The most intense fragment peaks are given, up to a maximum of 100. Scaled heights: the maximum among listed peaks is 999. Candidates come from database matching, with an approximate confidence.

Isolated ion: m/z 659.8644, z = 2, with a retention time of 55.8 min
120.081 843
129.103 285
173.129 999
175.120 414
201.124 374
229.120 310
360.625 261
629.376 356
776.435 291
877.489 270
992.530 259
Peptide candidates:
1. IDVNTFVNQIR, very high
Modified residues: none
Elemental formula: C58H95N17O18
Theoretical neutral mass: 1317.7041 Da
Matched intensity: 61%
Bonds covered: 5 of 10
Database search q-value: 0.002
From protein: Uncharacterized protein (DDB_G0290637, Q54FU4)
Protein positions: 16-26
Ions assigned: immonium F = 120.081, y1 = 175.120, a2 = 201.124, y5 = 629.376, b2 = 229.120, y6 = 776.435, y7 = 877.489

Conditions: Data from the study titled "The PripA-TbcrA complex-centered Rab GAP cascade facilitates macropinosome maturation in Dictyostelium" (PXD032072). Sample: Dictyostelium discoideum. The peptides result from digestion with trypsin. Data were collected with HCD fragmentation on Q Exactive.